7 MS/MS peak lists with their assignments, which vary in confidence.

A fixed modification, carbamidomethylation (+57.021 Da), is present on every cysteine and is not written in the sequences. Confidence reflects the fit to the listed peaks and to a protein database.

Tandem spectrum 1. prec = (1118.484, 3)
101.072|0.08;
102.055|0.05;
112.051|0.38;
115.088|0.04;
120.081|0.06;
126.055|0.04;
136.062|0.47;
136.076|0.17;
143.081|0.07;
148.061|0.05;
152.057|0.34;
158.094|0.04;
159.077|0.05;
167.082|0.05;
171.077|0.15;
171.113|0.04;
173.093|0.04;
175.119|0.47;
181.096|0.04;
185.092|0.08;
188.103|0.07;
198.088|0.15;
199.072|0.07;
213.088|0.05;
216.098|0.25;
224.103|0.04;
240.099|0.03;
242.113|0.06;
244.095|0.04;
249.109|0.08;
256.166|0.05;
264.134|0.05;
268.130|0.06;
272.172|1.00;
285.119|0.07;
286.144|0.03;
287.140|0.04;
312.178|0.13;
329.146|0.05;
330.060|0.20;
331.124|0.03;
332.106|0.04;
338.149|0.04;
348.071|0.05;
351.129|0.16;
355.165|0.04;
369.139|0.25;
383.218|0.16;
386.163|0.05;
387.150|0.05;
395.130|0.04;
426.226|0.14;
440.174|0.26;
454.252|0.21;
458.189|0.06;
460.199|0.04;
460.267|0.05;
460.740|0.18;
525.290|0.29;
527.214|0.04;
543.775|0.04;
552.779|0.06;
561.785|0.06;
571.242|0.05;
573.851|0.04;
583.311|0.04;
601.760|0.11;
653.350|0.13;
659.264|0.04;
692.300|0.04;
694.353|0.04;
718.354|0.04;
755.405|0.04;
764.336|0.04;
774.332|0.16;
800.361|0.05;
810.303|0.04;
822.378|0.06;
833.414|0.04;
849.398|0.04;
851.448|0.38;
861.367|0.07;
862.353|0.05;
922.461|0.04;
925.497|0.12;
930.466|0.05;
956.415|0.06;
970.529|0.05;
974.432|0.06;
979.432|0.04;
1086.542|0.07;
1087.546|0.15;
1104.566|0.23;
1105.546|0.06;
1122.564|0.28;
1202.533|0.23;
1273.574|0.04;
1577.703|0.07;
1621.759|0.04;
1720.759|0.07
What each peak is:
y1 +R: 175.119
y2 +H: 312.178
y3 +A: 383.218
y4 +A: 454.252
y5 +A: 525.290
y6 +Q: 653.350
y8 +PT: 851.448
y8^2: 426.226
y11 +PSS[Phospho]: 1202.533
b2 +QS: 216.098
y1-NH3: 158.094
y9-H3PO4^2: 460.740
y11-H3PO4^2: 552.779
y20-H2O^2: 979.432
b2-H2O: 198.088
b2-NH3: 199.072
b3-H2O: 285.119
b4-H2O: 386.163
b4-NH3: 387.150
b5-NH3: 458.189
b7-H2O: 659.264
a1: 101.072
a2: 188.103
internal GGTD: 331.124
imm(E): 102.055
First choice: QSSTASDESVEAVSPTSSAGGTDPSS[Phospho]PTQAAAHR
Estimated confidence: 40%
Lower-ranked matches: QSSTASDESVEAVS[Phospho]PTSSAGGTDPSSPTQAAAHR - 20%; QSSTAS[Phospho]DESVEAVSPTSSAGGTDPSSPTQAAAHR - 15%; QSSTASDES[Phospho]VEAVSPTSSAGGTDPSSPTQAAAHR - 10%
Too few site-determining ions to place the modification firmly.
Measured neutral mass: 3352.430 Da

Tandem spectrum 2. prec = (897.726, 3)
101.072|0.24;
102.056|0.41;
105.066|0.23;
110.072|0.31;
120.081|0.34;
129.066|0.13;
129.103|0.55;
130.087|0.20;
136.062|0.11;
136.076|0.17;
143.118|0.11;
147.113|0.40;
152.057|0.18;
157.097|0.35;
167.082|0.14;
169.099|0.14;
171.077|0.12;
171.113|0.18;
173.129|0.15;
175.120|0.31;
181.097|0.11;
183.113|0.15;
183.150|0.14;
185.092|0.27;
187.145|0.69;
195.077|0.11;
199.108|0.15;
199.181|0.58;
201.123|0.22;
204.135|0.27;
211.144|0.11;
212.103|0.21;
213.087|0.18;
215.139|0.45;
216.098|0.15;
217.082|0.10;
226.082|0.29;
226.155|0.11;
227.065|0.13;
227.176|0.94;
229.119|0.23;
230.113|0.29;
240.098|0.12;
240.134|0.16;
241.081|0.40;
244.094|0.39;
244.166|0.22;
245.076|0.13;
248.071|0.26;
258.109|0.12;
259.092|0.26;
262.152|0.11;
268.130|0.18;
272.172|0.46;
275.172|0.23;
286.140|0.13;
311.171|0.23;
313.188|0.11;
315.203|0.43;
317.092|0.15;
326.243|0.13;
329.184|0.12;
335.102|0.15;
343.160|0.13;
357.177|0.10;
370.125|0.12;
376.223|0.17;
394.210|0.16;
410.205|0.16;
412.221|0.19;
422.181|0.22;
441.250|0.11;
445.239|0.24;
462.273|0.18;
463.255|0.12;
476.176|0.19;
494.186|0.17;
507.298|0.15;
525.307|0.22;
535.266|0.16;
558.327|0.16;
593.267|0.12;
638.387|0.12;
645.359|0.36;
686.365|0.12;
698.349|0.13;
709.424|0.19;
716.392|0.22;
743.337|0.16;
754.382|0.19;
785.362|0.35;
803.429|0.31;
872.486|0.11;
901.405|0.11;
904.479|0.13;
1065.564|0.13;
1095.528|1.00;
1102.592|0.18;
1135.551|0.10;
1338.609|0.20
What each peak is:
y1 +K: 147.113
y2 +G: 204.135
y3 +A: 275.172
y4 +T: 376.223
y7 +SIS[Phospho]: 743.337
y9 +SA: 901.405
b2 +TL: 215.139
y1-H2O: 129.103
y1-NH3: 130.087
y5-H3PO4: 445.239
y6-H3PO4: 558.327
y7-H3PO4: 645.359
y8-H3PO4: 716.392
y9-H3PO4: 803.429
y10-H3PO4: 904.479
b5-H2O: 412.221
b6-H2O: 525.307
b7-H2O: 638.387
a2: 187.145
internal TAG-H2O: 212.103
internal AGS: 216.098
internal TAG: 230.113
internal LGD: 286.140
internal LAGS: 329.184
imm(E): 102.056
First choice: TLAGSILGDEEEEEDTTSASIS[Phospho]TAGK
Estimated confidence: 65%
Lower-ranked matches: TLAGSILGDEEEEEDTTSAS[Phospho]ISTAGK - 20%
Too few site-determining ions to place the modification firmly.
Measured neutral mass: 2690.156 Da

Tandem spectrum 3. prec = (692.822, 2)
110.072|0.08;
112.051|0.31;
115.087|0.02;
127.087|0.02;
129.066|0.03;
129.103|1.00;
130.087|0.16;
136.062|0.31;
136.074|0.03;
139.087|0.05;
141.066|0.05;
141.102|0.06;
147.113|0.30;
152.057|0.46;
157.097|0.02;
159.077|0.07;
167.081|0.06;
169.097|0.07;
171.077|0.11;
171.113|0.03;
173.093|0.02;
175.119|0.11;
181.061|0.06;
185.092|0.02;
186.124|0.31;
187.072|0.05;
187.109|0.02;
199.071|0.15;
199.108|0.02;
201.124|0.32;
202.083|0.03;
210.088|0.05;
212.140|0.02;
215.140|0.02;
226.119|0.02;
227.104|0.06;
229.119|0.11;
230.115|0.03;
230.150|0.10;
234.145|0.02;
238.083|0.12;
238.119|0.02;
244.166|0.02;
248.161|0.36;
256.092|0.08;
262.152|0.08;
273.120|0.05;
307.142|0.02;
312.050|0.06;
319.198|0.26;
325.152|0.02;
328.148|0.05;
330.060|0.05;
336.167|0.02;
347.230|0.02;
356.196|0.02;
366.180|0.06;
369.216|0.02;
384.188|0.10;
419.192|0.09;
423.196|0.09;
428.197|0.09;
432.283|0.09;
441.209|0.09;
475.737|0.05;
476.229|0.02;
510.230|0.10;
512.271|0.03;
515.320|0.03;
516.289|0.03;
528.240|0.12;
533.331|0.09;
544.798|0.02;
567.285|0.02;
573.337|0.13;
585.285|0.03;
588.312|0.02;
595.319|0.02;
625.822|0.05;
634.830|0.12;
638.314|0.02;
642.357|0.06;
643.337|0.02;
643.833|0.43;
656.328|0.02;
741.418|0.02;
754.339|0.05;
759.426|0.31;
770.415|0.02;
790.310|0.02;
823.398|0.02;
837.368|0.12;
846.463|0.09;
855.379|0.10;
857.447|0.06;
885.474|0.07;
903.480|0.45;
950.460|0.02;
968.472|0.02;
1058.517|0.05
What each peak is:
y1 +K: 147.113
y2 +T: 248.161
y3 +A: 319.198
y4 +L: 432.283
y5 +T: 533.331
y7 +PE: 759.426
y8 +S: 846.463
y9 +G: 903.480
y10^2 +K: 516.289
y11^2 +G: 544.798
y12^2 +S: 588.312
y1-H2O: 129.103
y1-NH3: 130.087
y2-H2O: 230.150
y5-H2O: 515.320
y7-H2O: 741.418
y9-H2O: 885.474
b2-H3PO4: 199.071
b3-H3PO4: 256.092
b4-H3PO4: 384.188
b5-H3PO4: 441.209
b6-H3PO4: 528.240
b8-H3PO4: 754.339
b9-H3PO4: 855.379
b9-H3PO4^2: 428.197
b10-H3PO4: 968.472
p-H3PO4^2: 643.833
internal PET: 328.148
internal PETLA: 512.271
First choice: [Acetyl]-S[Phospho]SGKGSPETLATK
Estimated confidence: 75%
Lower-ranked matches: [Acetyl]-SS[Phospho]GKGSPETLATK - 25%
Too few site-determining ions to place the modification firmly.
Measured neutral mass: 1383.629 Da

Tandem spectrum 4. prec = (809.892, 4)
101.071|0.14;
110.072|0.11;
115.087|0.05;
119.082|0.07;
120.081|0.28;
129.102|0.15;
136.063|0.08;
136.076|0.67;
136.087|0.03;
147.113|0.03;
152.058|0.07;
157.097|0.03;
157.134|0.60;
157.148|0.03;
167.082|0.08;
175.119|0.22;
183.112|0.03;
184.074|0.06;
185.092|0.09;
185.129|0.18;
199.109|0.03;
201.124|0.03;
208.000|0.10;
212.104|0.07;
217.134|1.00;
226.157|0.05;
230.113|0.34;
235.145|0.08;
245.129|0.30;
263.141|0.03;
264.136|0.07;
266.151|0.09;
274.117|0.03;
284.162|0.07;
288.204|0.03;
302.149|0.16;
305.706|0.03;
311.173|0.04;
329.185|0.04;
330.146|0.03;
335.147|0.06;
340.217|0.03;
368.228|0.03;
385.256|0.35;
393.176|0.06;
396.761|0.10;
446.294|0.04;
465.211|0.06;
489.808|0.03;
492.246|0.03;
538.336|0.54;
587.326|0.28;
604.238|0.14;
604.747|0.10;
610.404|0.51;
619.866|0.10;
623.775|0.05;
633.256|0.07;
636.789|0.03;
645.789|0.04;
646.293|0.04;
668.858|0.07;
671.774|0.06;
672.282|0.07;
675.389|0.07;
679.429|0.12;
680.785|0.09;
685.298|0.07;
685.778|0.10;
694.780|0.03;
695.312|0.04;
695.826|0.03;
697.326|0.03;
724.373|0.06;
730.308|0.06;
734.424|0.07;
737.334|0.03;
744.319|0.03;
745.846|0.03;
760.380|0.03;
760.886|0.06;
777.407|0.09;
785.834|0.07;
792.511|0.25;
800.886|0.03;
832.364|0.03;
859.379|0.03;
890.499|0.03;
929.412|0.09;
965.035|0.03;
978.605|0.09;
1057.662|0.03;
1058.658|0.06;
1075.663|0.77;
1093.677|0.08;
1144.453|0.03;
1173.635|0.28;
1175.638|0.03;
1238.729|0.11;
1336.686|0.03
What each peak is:
y1 +R: 175.119
y2 +L: 288.204
y3 +P: 385.256
y5 +PK: 610.404
y5^2: 305.706
y6 +S[Phospho]: 777.407
y7 +L: 890.499
y10 +PSV: 1173.635
y10^2: 587.326
y11^2 +Y: 668.858
b2 +AL: 185.129
y3-NH3: 368.228
y6-H3PO4: 679.429
y6-NH3: 760.380
y6-H3PO4^2: 340.217
y7-H3PO4: 792.511
y7-H3PO4^2: 396.761
y8-H3PO4^2: 446.294
y9-H3PO4: 978.605
y9-H3PO4^2: 489.808
y10-H3PO4: 1075.663
y10-H3PO4^2: 538.336
y11-H3PO4: 1238.729
y11-H3PO4^2: 619.866
y12-NH3^2: 724.373
y13-H3PO4^2: 734.424
b12-H2O^2: 645.789
a2: 157.134
internal PS-CO: 157.097
internal PS-H2O: 167.082
internal VT-H2O: 183.112
internal PS: 185.092
internal PT: 199.109
internal VT: 201.124
internal TQ-H2O: 212.104
internal PF-CO: 217.134
internal PK: 226.157
internal TQ: 230.113
internal YV-CO: 235.145
internal PF: 245.129
internal YV: 263.141
internal PSV-H2O: 266.151
internal PSV: 284.162
internal PFG: 302.149
internal VTQ-H2O: 311.173
internal VTQ: 329.185
internal TQY: 393.176
internal YVTQ: 492.246
internal PFGSED: 633.256
imm(Q): 101.071
imm(F): 120.081
imm(Y): 136.076
b12-H2O^2+i: 646.293
First choice: ALPFGSEDARS[Phospho]PTYVTQYPSVLS[Phospho]PKPLR
Estimated confidence: 40%
Lower-ranked matches: ALPFGS[Phospho]EDARSPTYVTQYPSVLS[Phospho]PKPLR - 30%; ALPFGSEDARSPTY[Phospho]VTQYPSVLS[Phospho]PKPLR - 10%; ALPFGSEDARSPT[Phospho]YVTQYPSVLS[Phospho]PKPLR - 5%
Too few site-determining ions to place the modification firmly.
Measured neutral mass: 3235.539 Da

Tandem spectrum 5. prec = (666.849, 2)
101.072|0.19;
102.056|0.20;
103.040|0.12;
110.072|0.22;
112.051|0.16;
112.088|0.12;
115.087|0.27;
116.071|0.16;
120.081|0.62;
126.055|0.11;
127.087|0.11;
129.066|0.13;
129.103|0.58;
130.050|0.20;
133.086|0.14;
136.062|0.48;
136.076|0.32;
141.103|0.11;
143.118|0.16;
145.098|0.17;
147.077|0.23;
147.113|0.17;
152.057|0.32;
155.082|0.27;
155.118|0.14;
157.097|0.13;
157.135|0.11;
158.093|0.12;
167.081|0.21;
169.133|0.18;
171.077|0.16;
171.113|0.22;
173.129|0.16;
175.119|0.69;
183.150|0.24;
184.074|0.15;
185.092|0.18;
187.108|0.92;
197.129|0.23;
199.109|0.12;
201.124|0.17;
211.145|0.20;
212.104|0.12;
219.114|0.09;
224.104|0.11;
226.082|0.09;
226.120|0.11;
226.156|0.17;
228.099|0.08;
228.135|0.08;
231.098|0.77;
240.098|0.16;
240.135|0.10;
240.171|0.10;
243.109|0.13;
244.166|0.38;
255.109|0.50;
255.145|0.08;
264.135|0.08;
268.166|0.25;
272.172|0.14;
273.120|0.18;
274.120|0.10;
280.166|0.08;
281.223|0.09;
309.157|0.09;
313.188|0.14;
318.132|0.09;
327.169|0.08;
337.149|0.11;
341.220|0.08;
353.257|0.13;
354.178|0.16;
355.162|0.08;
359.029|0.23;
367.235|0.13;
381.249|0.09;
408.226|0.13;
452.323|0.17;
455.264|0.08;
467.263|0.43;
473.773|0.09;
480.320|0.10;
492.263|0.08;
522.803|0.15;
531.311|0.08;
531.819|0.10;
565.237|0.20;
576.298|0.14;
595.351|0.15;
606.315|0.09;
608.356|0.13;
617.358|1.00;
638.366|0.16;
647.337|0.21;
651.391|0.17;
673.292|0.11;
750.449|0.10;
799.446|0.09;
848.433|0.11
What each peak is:
y1 +K: 147.113
y2 +P: 244.166
y5 +PGS[Phospho]: 565.237
y8 +VAL: 848.433
b3 +NGT: 273.120
y1-H2O: 129.103
y2-H2O: 226.156
y3-H3PO4: 313.188
b3-H2O: 255.109
b4-H2O: 354.178
b4-NH3: 355.162
b5-H2O: 467.263
b8-H2O: 750.449
First choice: NGTVIVALPGS[Phospho]PK
Estimated confidence: 90%
Modified residues: phosphorylation on S11 | Theoretical neutral mass: 1331.6850 Da | Measured neutral mass: 1331.683 Da | Order not fixed by the main ion series: N1-T3, V4-I5, V6-L8, P9-S11

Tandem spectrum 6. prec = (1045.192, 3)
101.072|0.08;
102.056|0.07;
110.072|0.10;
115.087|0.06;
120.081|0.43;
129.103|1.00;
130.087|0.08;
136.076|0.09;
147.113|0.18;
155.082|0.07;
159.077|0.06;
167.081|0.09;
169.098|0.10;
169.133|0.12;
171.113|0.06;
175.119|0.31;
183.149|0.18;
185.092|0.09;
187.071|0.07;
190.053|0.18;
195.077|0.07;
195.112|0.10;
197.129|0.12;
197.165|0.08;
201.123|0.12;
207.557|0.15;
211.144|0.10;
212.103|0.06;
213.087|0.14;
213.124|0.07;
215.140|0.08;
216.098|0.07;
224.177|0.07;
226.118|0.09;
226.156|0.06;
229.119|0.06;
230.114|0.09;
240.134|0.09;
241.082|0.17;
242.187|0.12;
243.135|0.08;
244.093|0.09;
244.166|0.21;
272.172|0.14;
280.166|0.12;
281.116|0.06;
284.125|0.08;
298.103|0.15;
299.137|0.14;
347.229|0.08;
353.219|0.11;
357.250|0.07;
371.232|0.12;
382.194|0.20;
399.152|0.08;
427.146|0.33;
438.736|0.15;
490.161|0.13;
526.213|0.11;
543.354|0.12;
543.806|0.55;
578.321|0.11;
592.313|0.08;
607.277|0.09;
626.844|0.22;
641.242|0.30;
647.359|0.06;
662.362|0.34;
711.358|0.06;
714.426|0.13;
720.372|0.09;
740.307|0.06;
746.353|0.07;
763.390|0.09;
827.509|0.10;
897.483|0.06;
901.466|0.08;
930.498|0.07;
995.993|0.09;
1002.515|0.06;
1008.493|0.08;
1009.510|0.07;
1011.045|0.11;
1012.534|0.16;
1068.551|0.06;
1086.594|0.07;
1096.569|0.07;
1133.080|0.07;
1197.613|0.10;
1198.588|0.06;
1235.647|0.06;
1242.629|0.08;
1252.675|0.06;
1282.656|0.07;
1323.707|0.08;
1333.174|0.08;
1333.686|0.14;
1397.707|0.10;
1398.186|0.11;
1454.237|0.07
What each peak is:
y1 +R: 175.119
y7: 763.390
y7^2: 382.194
y8^2 +I: 438.736
y10 +PI: 1086.594
y10^2: 543.806
y13^2 +APS[Phospho]: 711.358
y18^2: 995.993
b2 +KL: 242.187
b3 +E: 371.232
b11: 1242.629
y7-NH3: 746.353
y11-H3PO4^2: 578.321
y12-H3PO4: 1252.675
y12-H3PO4^2: 626.844
y13-H3PO4: 1323.707
y13-H3PO4^2: 662.362
y17-H3PO4^2: 897.483
y19-H3PO4^2: 1011.045
y20-H3PO4^2: 1068.551
y21-H3PO4^2: 1133.080
y22-H3PO4^2: 1197.613
y24-H3PO4^2: 1282.656
y25-H3PO4^2: 1333.174
y26-H3PO4^2: 1397.707
y27-H3PO4^2: 1454.237
b2-H2O: 224.177
b3-H2O: 353.219
p-H3PO4^3: 1012.534
internal DAP: 284.125
imm(Q): 101.072
imm(E): 102.056
y25-H3PO4^2+i: 1333.686
First choice: KLETGLEEDQVIIEDAPS[Phospho]PIIGSSNSRR
Estimated confidence: 90%
Modified residues: phosphorylation on S18 | Theoretical neutral mass: 3132.5340 Da | Measured neutral mass: 3132.554 Da | Order not fixed by the main ion series: K1-L2, T4-Q10, I12-D15, A16-S18, P19-I20, G22-R27

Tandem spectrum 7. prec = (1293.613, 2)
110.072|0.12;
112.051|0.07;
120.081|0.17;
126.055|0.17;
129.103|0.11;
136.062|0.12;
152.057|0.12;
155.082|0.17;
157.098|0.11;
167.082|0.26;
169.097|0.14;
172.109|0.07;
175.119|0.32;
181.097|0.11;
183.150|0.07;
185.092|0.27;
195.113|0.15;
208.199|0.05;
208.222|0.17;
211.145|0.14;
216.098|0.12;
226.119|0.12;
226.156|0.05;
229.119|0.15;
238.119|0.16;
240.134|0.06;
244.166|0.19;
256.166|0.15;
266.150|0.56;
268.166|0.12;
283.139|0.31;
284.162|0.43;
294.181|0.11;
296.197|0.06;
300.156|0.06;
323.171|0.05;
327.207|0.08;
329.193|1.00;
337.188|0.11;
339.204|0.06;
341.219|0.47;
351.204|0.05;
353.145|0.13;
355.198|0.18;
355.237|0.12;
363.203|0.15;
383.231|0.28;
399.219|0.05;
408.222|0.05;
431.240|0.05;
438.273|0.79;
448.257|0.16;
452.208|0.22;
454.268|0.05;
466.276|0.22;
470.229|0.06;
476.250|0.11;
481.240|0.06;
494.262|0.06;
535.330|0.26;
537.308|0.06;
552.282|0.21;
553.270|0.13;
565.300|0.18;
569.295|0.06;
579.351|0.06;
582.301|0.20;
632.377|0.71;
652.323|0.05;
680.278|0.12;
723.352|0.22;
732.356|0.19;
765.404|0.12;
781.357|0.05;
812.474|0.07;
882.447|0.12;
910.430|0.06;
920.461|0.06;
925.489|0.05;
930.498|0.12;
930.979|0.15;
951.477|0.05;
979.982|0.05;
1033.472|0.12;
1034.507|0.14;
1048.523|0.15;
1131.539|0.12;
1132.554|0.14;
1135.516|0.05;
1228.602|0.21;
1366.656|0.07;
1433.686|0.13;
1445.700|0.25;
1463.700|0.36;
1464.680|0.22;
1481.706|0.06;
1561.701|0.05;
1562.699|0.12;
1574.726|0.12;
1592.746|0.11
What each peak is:
y1 +R: 175.119
y3 +PG: 329.193
y6 +PSS[Phospho]: 680.278
y15: 1561.701
y15^2: 781.357
b2 +ID: 229.119
b3 +A: 300.156
y6-H3PO4: 582.301
y11-H3PO4: 1033.472
y12-H3PO4: 1132.554
y14-H3PO4: 1366.656
y15-H3PO4: 1463.700
y15-H3PO4^2: 732.356
y16-H3PO4: 1592.746
y22-NH3^2: 1135.516
b6-H2O: 565.300
internal PSV-H2O: 266.150
internal PSV: 284.162
internal APSV: 355.198
internal PSVV: 383.231
internal PPHV: 431.240
imm(H): 110.072
First choice: IDAPSVVTIEPPHVSGSGYPSS[Phospho]PGR
Estimated confidence: 85%
Modified residues: phosphorylation on S22 | Theoretical neutral mass: 2585.2163 Da | Measured neutral mass: 2585.211 Da | Order not fixed by the main ion series: I1-D2, P4-E10, P11-Y19, P20-S22, P23-G24

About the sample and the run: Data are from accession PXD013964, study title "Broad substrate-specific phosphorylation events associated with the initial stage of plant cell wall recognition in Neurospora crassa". Source organism: Neurospora crassa. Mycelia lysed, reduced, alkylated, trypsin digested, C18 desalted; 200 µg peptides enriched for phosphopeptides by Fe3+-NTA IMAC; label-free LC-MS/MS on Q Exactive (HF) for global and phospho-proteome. Protein cleavage by trypsin.